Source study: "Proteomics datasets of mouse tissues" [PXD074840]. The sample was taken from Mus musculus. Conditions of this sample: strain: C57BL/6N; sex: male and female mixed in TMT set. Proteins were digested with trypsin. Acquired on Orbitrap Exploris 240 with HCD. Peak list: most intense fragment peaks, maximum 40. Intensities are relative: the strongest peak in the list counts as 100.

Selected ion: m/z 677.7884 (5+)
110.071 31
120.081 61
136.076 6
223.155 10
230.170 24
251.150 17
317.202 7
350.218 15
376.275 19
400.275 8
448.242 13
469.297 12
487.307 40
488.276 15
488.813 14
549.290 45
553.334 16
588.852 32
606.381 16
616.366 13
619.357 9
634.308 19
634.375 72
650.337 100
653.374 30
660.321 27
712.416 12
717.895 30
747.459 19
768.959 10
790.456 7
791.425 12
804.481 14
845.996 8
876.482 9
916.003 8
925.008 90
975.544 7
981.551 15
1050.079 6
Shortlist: {"[TMT6plex]-AVSFIGNGVVIHLPGLFEEAEK[TMT6plex]NEK[TMT6plex]": 0.99}
Molecular formula: C147[13C]12H253N34[15N]3O43; Calculated monoisotopic mass: 3383.9062 Da; Share of listed intensity explained: 74%; Cleavages seen: 19 of 24; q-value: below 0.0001; Protein match: Adenylosuccinate synthetase isozyme 1 (Adss1, P28650); Precursor neutral mass: 3383.906 Da
Identified fragments: Imm-H (110.071) | Imm-F (120.081) | internal IH-CO (223.155) | tag ion (230.170) | internal IH (251.150) | internal VIH (350.218) | y1 (376.275) | b2 (400.275) | b3-H2O (469.297) | b3 (487.307) | y4^2 (488.813) | y5^2 (553.334) | y6^2 (588.852) | a4 (606.381) | b4-H2O (616.366) | y3 (619.357) | b4 (634.375) | y7^2 (653.374) | b12^2 (712.416) | y8^2 (717.895) | b5 (747.459) | b13^2 (768.959) | y9^2 (791.425) | b6 (804.481) | b15^2 (845.996) | y11^2 (876.482) | y12-H2O^2 (916.003) | y12^2 (925.008) | b8 (975.544) | y13^2 (981.551) | y14^2 (1050.079)